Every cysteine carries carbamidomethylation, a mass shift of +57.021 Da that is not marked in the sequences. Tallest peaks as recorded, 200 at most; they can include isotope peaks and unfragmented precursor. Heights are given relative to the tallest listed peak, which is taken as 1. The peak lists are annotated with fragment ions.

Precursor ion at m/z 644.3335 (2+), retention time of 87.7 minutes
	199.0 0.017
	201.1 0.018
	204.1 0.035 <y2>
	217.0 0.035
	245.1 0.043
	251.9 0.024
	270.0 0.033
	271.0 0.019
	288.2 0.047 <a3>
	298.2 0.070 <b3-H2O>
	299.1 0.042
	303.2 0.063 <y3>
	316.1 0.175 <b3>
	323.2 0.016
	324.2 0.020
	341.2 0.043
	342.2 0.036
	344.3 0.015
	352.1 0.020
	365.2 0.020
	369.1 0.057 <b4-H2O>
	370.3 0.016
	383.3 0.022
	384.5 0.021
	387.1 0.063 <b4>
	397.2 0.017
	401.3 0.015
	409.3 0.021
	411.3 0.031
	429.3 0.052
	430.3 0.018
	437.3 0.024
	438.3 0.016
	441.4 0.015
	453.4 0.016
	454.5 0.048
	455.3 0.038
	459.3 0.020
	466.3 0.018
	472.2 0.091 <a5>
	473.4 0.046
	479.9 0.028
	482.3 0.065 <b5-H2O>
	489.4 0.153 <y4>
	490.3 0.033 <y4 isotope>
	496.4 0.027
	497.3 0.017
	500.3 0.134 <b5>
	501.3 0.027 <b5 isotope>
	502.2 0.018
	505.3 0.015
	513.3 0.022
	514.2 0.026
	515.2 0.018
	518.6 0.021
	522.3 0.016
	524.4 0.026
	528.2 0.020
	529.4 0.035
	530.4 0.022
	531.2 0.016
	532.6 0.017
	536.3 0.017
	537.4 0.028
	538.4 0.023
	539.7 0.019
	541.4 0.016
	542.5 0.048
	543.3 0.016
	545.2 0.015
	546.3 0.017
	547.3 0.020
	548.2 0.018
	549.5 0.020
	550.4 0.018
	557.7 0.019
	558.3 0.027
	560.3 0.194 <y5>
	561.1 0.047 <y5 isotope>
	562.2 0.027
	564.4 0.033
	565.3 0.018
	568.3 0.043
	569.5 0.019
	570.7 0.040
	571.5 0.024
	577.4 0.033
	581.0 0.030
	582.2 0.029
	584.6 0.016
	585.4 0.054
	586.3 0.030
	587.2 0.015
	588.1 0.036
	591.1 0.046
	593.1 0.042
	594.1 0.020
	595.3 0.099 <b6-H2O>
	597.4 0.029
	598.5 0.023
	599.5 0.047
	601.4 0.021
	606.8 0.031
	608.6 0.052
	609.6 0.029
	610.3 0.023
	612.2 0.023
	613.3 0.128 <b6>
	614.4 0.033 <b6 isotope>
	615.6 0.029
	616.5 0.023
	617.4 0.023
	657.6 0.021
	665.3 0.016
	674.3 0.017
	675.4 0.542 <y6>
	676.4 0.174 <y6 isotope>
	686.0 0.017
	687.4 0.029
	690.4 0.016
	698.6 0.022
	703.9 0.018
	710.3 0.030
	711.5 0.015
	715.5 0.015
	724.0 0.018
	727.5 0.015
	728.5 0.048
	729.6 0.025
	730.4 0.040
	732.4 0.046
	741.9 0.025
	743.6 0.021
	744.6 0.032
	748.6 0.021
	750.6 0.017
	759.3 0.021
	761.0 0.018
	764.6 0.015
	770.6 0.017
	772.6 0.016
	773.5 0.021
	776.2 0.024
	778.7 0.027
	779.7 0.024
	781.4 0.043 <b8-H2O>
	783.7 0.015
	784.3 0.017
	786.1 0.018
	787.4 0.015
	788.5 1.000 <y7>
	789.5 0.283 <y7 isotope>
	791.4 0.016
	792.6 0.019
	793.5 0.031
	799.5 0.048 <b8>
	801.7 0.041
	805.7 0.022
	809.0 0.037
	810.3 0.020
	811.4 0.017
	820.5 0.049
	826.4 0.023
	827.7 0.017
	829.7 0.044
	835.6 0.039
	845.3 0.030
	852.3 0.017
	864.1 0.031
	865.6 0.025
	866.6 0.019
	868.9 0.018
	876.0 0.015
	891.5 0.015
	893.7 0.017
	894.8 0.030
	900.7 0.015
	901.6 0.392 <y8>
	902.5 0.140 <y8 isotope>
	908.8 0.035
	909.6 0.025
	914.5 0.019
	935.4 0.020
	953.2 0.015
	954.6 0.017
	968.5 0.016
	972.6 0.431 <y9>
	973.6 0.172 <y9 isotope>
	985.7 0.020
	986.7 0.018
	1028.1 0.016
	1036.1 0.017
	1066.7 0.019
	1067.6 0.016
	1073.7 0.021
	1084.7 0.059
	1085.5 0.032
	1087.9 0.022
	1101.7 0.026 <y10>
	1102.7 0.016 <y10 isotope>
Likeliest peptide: AN[Deamidated]EALLDAWVGK (95%)
Modifications: deamidation on N2
Formula: C58H90N14O19
Calculated monoisotopic mass: 1286.6507 Da
Backbone bonds with an ion: 9 of 11
Organism: Mesomycoplasma hyopneumoniae
Neutral mass: 1286.652 Da

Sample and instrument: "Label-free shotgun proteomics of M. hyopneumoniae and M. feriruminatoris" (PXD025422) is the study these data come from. Organisms in this study: Mesomycoplasma hyopneumoniae 232 and Mycoplasma feriruminatoris. The sample: strain: 232; material: cells; medium: Hayflick medium without glucose with 0.5% sodium pyruvate; time: 48 h growth. Peptides were produced with trypsin as the protease. Recorded with CID fragmentation (instrument: LTQ Orbitrap Velos). MS2 resolution: low (0.5 m/z tolerance).